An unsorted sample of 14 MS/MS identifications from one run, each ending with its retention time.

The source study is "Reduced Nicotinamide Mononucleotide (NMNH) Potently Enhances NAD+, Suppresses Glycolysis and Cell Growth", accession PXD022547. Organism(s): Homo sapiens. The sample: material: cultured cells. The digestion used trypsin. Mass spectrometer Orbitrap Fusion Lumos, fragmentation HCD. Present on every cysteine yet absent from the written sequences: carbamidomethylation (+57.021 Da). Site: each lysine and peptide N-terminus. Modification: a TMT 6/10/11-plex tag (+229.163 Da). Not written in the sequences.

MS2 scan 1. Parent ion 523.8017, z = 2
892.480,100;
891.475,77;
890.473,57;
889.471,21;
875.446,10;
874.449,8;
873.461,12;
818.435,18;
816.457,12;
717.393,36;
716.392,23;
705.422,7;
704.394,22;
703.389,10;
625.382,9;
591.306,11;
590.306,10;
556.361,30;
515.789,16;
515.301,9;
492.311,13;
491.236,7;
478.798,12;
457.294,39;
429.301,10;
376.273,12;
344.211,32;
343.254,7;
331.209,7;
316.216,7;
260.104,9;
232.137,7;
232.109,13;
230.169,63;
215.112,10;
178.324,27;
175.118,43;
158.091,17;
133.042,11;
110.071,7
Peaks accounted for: 175.118 y1 +R, 232.137 y2 +G, 331.209 y3 +V, 491.236 y4 +C, 590.306 y5 +V, 703.389 y6 +I, 344.211 b1 +N, 457.294 b2 +I, 556.361 b3 +V, 716.392 b4 +C, 158.091 y1-NH3, 215.112 y2-NH3, 316.216 a1, 429.301 a2, 133.042 imm C(cam), 230.169 tag ion
ID: NIVCVGR
Conf.: confident
Recorded at 32.2 min

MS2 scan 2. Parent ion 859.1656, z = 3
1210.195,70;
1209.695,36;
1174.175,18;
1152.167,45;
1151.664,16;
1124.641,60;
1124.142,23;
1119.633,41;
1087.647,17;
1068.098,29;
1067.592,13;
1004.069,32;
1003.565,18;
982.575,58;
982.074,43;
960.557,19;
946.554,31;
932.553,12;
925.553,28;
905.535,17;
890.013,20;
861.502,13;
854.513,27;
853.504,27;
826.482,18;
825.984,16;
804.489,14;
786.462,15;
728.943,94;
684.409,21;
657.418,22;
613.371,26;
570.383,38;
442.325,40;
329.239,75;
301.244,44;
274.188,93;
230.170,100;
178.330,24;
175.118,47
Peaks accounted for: 175.118 y1 +R, 274.188 y2 +V, 613.371 y5 +PLE, 684.409 y6 +A, 854.513 y8 +GL, 925.553 y9 +A, 728.943 y12^2+ +SSK, 786.462 y13^2+ +D, 1003.565 y17^2+, 1067.592 y18^2+ +Q, 1124.142 y19^2+ +L, 329.239 b1 +V, 442.325 b2 +L, 570.383 b3 +Q, 657.418 b4 +S, 804.489 b5 +F, 905.535 b6 +T, 1119.633 b8 +VD, 825.984 b11^2+ +SSK, 861.502 b12^2+ +A, 890.013 b13^2+ +G, 946.554 b14^2+ +L, 982.074 b15^2+ +A, 1151.664 b18^2+ +PLE, 301.244 a1, 853.504 precursor-NH3^3+, 230.170 tag ion, 826.482 b11^2+ iso1, 982.575 b15^2+ iso1, 1004.069 y17^2+ iso1, 1068.098 y18^2+ iso1, 1124.641 y19^2+ iso1
ID: VLQSFTVDSSKAGLAPLEVR
Conf.: confident
Recorded at 78.2 min

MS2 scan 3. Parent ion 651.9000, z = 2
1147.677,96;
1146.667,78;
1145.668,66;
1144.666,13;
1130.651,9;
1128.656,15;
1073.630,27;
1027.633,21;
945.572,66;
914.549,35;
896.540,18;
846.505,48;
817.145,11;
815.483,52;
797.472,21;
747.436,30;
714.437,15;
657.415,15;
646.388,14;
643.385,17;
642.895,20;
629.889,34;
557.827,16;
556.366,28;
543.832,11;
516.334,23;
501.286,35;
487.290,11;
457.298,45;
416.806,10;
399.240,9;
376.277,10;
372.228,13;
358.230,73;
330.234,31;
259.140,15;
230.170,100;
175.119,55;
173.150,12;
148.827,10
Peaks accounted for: 175.119 y1 +R, 646.388 y6, 747.436 y7 +T, 846.505 y8 +V, 945.572 y9 +V, 358.230 b1 +Q, 457.298 b2 +V, 556.366 b3 +V, 657.415 b4 +T, 714.437 b5 +G, 815.483 b6 +T, 914.549 b7 +V, 1027.633 b8 +L, 259.140 y2-NH3, 372.228 y3-NH3, 797.472 b6-H2O, 896.540 b7-H2O, 330.234 a1, 642.895 precursor-H2O^2+, 643.385 precursor-NH3^2+, 230.170 tag ion
ID: QVVTGTVLTR
Conf.: confident
Recorded at 40.0 min

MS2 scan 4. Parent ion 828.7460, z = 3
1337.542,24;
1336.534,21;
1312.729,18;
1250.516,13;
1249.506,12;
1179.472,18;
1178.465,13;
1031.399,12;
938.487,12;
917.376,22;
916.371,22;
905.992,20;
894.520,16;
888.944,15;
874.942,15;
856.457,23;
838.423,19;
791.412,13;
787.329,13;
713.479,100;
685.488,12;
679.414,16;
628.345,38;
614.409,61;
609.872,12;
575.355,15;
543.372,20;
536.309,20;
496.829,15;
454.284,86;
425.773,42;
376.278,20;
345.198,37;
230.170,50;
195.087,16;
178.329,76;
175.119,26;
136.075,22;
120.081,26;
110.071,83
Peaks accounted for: 175.119 y1 +R, 787.329 y6, 916.371 y7 +E, 1031.399 y8 +D, 1178.465 y9 +F, 1249.506 y10 +A, 1336.534 y11 +S, 543.372 b3 +VLT, 614.409 b4 +A, 713.479 b5 +V, 425.773 b6^2+ +H, 454.284 b7^2+ +G, 685.488 a5, 195.087 internal HG, 110.071 imm H, 120.081 imm F, 136.075 imm Y, 230.170 tag ion, 917.376 y7 iso1, 1179.472 y9 iso1, 1250.516 y10 iso1, 1337.542 y11 iso1
ID: VLTAVHGIQSAFDEAMSYCR
Conf.: confident
Recorded at 87.8 min

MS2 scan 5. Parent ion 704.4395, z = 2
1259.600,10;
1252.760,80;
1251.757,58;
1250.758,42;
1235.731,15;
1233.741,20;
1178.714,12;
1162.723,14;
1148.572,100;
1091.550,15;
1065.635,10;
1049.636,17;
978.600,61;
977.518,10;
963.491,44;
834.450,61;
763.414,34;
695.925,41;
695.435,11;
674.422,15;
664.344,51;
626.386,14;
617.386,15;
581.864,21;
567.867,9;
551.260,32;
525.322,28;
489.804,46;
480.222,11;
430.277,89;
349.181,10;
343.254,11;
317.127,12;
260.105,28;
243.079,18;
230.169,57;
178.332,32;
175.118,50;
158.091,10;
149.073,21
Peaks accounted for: 175.118 y1 +R, 430.277 y4 +AIA, 343.254 b1 +I, 978.600 b4 +KYD, 489.804 b4^2+, 1049.636 b5 +A, 525.322 b5^2+, 1162.723 b6 +I, 581.864 b6^2+, 617.386 b7^2+ +A, 158.091 y1-NH3, 695.435 precursor-H2O^2+, 695.925 precursor-NH3^2+, 230.169 tag ion
ID: IKYDAIAR
Conf.: confident
Recorded at 36.9 min

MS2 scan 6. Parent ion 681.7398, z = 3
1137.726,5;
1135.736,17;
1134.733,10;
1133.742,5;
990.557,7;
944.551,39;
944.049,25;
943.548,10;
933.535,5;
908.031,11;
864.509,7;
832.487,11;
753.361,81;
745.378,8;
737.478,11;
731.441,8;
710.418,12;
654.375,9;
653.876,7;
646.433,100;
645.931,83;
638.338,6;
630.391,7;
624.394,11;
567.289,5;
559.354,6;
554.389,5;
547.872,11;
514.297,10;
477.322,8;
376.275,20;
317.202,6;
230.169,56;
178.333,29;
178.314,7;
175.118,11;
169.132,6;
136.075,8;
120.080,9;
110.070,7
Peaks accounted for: 376.275 y1 +K, 477.322 y2 +T, 624.394 y3 +F, 737.478 y4 +L, 547.872 y5^2+ +K, 645.931 y7^2+ +PV, 317.202 b1 +S, 638.338 b4 +TGY, 753.361 b5 +D, 653.876 b8^2+ +PVK, 710.418 b9^2+ +L, 554.389 internal PVK, 120.080 imm F, 136.075 imm Y, 230.169 tag ion, 646.433 y7^2+ iso1, 654.375 b8^2+ iso1
ID: STGYDPVKLFTK
Conf.: confident
Recorded at 64.1 min

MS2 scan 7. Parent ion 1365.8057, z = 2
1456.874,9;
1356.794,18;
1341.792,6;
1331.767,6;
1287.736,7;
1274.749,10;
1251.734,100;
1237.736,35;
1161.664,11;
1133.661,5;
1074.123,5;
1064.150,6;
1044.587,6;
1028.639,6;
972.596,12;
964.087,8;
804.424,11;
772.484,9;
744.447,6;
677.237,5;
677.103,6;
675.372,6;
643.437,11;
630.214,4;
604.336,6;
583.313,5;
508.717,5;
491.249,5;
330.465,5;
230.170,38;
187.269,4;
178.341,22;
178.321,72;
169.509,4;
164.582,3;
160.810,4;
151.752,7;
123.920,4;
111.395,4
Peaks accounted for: 643.437 y4, 772.484 y5 +E, 972.596 y7 +SL, 1456.874 y13, 964.087 y15^2+ +KL, 1028.639 y16^2+ +E, 1064.150 y17^2+ +A, 491.249 b2 +CT, 604.336 b3 +L, 675.372 b4 +A, 804.424 b5 +E, 1161.664 b6 +K, 1274.749 b7 +L, 1331.767 b8 +G, 1044.587 b16^2+, 1251.734 b18^2+ +GK, 1356.794 precursor-H2O^2+, 230.170 tag ion
ID: CTLAEKLGGSAVISLEGKPL
Conf.: confident
Recorded at 83.5 min

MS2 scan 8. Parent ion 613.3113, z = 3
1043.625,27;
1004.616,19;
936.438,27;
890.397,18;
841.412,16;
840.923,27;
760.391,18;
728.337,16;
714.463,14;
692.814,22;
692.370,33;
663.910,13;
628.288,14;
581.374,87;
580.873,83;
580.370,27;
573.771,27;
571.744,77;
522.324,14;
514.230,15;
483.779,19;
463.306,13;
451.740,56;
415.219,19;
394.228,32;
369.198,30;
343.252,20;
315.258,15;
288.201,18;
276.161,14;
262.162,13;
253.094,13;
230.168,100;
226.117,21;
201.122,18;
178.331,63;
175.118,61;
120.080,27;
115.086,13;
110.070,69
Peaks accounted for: 175.118 y1 +R, 276.161 y2 +T, 394.228 y6^2+, 451.740 y7^2+ +D, 573.771 y9^2+ +ED, 343.252 b1 +L, 692.370 b4 +FSD, 936.438 b6 +ED, 315.258 a1, 120.080 imm F, 230.168 tag ion
ID: LFSDEDDRQINTR
Conf.: confident
Recorded at 40.1 min

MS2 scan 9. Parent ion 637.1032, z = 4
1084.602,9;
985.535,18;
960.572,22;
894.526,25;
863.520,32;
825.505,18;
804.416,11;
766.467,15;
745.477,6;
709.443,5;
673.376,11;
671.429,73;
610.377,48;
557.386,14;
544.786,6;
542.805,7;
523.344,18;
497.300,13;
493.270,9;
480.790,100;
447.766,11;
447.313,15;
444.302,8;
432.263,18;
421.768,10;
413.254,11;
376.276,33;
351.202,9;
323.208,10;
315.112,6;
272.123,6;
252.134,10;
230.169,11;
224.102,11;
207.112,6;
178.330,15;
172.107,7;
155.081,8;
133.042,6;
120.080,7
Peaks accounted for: 376.276 y1 +K, 523.344 y2 +F, 610.377 y3 +S, 709.443 y4 +V, 766.467 y5 +G, 863.520 y6 +P, 432.263 y6^2+, 960.572 y7 +P, 480.790 y7^2+, 444.302 b2 +IT, 557.386 b3 +I, 671.429 b4 +N, 825.505 b6 +PG, 985.535 b7 +C, 1084.602 b8 +V, 155.081 internal PG, 252.134 internal PPG, 272.123 internal VDG, 315.112 internal PGC, 351.202 internal PPGV, 120.080 imm F, 133.042 imm C(cam), 230.169 tag ion
ID: ITINPGCVVVDGMPPGVSFK
Conf.: confident
Recorded at 94.0 min

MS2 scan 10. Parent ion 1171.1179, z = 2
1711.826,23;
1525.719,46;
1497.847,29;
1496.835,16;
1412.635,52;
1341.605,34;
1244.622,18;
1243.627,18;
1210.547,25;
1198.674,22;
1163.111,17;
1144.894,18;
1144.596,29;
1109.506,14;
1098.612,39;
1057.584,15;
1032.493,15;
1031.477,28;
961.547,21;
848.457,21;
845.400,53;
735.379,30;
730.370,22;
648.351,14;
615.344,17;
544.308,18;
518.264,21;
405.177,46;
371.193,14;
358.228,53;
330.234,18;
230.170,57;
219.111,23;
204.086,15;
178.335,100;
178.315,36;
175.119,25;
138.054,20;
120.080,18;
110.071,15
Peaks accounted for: 175.119 y1 +R, 648.351 y5, 735.379 y6 +S, 848.457 y7 +I, 961.547 y8 +L, 1098.612 y9 +H, 1496.835 y12 +WLV, 358.228 b1 +Q, 544.308 b2 +W, 615.344 b3 +A, 730.370 b4 +D, 845.400 b5 +D, 1031.477 b6 +W, 1243.627 b8 +LV, 330.234 a1, 110.071 imm H, 230.170 tag ion, 1244.622 b8 iso1, 1497.847 y12 iso1
ID: QWADDWLVHLISPNVYR
Conf.: confident
Recorded at 100.2 min

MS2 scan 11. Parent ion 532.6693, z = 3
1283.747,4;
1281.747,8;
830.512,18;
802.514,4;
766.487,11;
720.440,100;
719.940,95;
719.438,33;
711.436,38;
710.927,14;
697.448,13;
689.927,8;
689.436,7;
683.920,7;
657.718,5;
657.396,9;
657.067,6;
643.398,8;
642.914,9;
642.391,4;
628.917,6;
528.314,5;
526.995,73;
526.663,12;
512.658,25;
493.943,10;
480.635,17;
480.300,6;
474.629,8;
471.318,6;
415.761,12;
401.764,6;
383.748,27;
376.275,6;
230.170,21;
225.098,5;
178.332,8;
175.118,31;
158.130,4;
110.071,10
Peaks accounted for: 175.118 y1 +R, 766.487 y4 +PKH, 383.748 y4^2+, 830.512 b3 +KNE, 415.761 b3^2+, 642.914 b5^2+ +PK, 711.436 b6^2+ +H, 802.514 a3, 526.663 precursor-H2O^3+, 526.995 precursor-NH3^3+, 110.071 imm H, 230.170 tag ion
ID: KNEPKHR
Conf.: fairly confident
Recorded at 17.4 min

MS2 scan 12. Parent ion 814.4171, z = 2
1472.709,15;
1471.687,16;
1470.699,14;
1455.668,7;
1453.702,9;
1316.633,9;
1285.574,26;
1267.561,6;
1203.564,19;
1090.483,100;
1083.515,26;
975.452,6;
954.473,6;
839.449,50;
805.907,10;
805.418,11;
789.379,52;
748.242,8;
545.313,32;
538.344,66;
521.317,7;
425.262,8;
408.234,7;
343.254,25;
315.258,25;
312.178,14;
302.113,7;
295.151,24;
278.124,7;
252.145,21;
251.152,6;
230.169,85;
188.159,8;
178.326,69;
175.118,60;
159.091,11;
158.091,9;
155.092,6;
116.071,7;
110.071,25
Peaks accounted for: 175.118 y1 +R, 312.178 y2 +H, 425.262 y3 +I, 538.344 y4 +I, 839.449 y6 +WD, 954.473 y7 +D, 1083.515 y8 +E, 1285.574 y10 +SD, 343.254 b1 +I, 545.313 b3 +SD, 789.379 b5 +ED, 975.452 b6 +W, 1090.483 b7 +D, 1203.564 b8 +I, 1453.702 b10 +IH, 158.091 y1-NH3, 295.151 y2-NH3, 408.234 y3-NH3, 521.317 y4-NH3, 1267.561 y10-H2O, 315.258 a1, 805.418 precursor-H2O^2+, 805.907 precursor-NH3^2+, 302.113 internal DW, 110.071 imm H, 159.091 imm W, 230.169 tag ion
ID: ISDEDWDIIHR
Conf.: confident
Recorded at 58.6 min

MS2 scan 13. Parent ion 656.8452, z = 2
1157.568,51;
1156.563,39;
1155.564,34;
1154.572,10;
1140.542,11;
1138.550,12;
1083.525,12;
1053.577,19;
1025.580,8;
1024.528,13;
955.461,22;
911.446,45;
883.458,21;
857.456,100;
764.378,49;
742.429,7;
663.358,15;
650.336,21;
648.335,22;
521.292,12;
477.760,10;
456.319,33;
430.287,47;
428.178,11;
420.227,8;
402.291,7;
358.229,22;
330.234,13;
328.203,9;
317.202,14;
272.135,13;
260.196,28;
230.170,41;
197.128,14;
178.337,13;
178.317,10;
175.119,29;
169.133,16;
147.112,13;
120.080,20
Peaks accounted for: 175.119 y1 +R, 663.358 y5, 955.461 y7 +YE, 358.229 b1 +Q, 521.292 b2 +Y, 650.336 b3 +E, 764.378 b4 +N, 911.446 b5 +F, 1024.528 b6 +I, 272.135 y2-NH3, 330.234 a1, 648.335 precursor-NH3^2+, 120.080 imm F, 230.170 tag ion
ID: QYENFINR
Conf.: confident
Recorded at 41.2 min

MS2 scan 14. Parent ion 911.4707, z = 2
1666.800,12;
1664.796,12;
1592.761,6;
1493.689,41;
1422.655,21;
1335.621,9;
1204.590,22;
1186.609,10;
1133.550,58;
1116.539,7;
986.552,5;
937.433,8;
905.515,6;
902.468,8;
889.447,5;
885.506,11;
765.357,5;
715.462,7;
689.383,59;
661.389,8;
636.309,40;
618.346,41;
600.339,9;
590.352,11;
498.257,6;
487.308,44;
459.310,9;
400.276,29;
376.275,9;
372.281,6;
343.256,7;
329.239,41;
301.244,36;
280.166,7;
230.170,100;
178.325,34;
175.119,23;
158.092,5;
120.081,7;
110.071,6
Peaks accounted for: 175.119 y1 +R, 636.309 y5, 765.357 y6 +E, 937.433 y8 +TA, 1133.550 y10 +PV, 1204.590 y11 +A, 1335.621 y12 +M, 1422.655 y13 +S, 1493.689 y14 +A, 329.239 b1 +V, 400.276 b2 +A, 487.308 b3 +S, 618.346 b4 +M, 689.383 b5 +A, 885.506 b7 +PV, 986.552 b8 +T, 158.092 y1-NH3, 1116.539 y10-NH3, 600.339 b4-H2O, 301.244 a1, 372.281 a2, 459.310 a3, 590.352 a4, 661.389 a5, 902.468 precursor-H2O^2+, 498.257 internal PVTAE, 120.081 imm F, 230.170 tag ion
ID: VASMAPVTAEGFQER
Conf.: confident
Recorded at 57.2 min